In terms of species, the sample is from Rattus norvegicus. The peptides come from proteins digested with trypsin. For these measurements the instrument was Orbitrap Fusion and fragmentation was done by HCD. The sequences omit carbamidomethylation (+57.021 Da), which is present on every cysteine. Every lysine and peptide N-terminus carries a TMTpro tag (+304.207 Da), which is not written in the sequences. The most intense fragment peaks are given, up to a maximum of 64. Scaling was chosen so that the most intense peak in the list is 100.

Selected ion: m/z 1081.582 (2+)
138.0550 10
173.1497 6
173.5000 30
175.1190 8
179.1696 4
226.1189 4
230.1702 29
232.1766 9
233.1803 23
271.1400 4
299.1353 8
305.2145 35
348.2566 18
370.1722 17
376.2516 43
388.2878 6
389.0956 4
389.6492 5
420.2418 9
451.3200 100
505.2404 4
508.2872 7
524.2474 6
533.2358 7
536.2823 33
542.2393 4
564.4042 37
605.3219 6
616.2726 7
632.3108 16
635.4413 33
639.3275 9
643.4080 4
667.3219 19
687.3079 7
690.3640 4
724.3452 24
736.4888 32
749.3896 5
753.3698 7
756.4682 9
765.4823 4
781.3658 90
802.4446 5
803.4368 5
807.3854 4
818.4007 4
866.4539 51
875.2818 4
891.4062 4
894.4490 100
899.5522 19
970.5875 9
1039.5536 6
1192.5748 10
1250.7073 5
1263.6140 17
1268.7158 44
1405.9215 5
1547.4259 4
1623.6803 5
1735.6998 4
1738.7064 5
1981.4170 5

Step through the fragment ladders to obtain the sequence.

The 2+ precursor at m/z 1081.582 corresponds to a neutral mass of 2161.149 Da.

The y ladder begins at 19.018 (water plus a proton) and is read from the C-terminus:
y1 451.3200: +432.3022 = K(+304.21)
y2 564.4042: +113.0842 = L/I
y3 635.4413: +71.0371 = A
y4 736.4888: +101.0475 = T
y5 899.5522: +163.0634 = Y
y6 970.5875: +71.0353 = A
y ion 1268.7158: +298.1283 = an open gap
From the end of the y ladder to the whole peptide (MH+): 893.44 = an open gap

b-ion series, N-terminus onward, starting at 1.007 (a proton):
b1 376.2516: +375.2443 = A with the terminal +304.21
b2 536.2823: +160.0307 = C(+57.02)
b3 667.3219: +131.0396 = M
b4 724.3452: +57.0233 = G
b5 781.3658: +57.0206 = G
b6 894.4490: +113.0832 = L/I
b ion 1192.5748: +298.1258 = an open gap
b ion 1263.6140: +71.0392 = A

These steps get as far as ACMGGL<gap 298.1258>AYTALK, leaving the gaps open. Leu and Ile weigh the same, so both are written L.

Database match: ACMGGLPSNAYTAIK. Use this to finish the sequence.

Gap 298.1258 -> PSN (298.128)
The whole peptide comes to 2161.152 Da, against 2161.149 measured.

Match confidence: confident
Explained peaks: 299.1353 -> internal PSN, 305.2145 -> intact tag, 348.2566 -> a1+, 370.1722 -> internal PSNA, 376.2516 -> b1+, 451.3200 -> y1+, 508.2872 -> a2+, 533.2358 -> internal PSNAY, 536.2823 -> b2+, 564.4042 -> y2+, 635.4413 -> y3+, 639.3275 -> a3+, 667.3219 -> b3+, 724.3452 -> b4+, 736.4888 -> y4+, 753.3698 -> a5+, 781.3658 -> b5+, 866.4539 -> a6+, 894.4490 -> b6+, 899.5522 -> y5+, 970.5875 -> y6+, 1192.5748 -> b9+, 1250.7073 -> y9-H2O+, 1263.6140 -> b10+, 1268.7158 -> y9+